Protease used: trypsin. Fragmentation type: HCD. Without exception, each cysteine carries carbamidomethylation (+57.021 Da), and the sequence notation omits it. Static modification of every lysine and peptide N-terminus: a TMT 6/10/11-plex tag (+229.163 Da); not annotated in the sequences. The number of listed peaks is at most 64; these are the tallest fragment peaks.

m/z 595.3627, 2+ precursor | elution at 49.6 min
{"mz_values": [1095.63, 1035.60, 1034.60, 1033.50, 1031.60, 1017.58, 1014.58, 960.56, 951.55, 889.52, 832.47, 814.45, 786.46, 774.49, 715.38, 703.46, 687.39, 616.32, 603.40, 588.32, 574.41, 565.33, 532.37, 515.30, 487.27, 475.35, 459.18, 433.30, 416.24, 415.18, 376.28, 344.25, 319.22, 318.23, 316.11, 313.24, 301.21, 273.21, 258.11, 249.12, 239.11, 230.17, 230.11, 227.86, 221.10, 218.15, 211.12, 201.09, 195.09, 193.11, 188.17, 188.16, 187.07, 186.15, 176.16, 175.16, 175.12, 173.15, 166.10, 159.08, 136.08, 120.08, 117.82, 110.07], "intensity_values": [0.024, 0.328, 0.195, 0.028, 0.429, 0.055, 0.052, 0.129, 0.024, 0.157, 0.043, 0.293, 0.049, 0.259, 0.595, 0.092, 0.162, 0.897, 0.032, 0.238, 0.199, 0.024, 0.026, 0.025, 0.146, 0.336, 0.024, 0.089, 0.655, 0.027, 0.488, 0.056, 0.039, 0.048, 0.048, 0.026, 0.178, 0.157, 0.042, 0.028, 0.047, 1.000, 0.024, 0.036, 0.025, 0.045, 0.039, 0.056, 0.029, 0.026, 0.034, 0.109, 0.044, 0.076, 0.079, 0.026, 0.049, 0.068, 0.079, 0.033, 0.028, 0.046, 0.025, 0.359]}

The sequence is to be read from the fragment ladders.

For precursor m/z 595.3627 and charge 2+: neutral mass 1188.711 Da.

y ions in order from the C-terminus, measured from water plus a proton (19.018):
y1 376.28: +357.26 = K(+229.16)
y2 475.35: +99.07 = V
y3 574.41: +99.06 = V
y4 703.46: +129.05 = E
y5 774.49: +71.03 = A
y6 889.52: +115.03 = D
Delta mass, final y ion to intact peptide (MH+): 300.20 = A with the terminal +229.16

b ions in order from the N-terminus, measured from a proton (1.007):
b1 301.21: +300.20 = A with the terminal +229.16
b2 416.24: +115.03 = D
b3 487.27: +71.03 = A
b4 616.32: +129.05 = E
b5 715.38: +99.06 = V
b6 814.45: +99.07 = V
What remains between the final b ion and the whole peptide (MH+, less water)? 357.26 = K(+229.16)

Sequence matched: ADAEVVK (theoretical mass 1188.712 Da).

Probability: 99%
Labelled peaks: int DA-CO (159.08), int DA (187.07), int AE (201.09), whole tag (230.17), a1 (273.21), b1 (301.21), int DAE (316.11), y1 (376.28), int DAEV (415.18), b2 (416.24), y2 (475.35), b3 (487.27), y3 (574.41), a4 (588.32), b4 (616.32), a5 (687.39), y4 (703.46), b5 (715.38), y5 (774.49), a6 (786.46), b6 (814.45), y6 (889.52)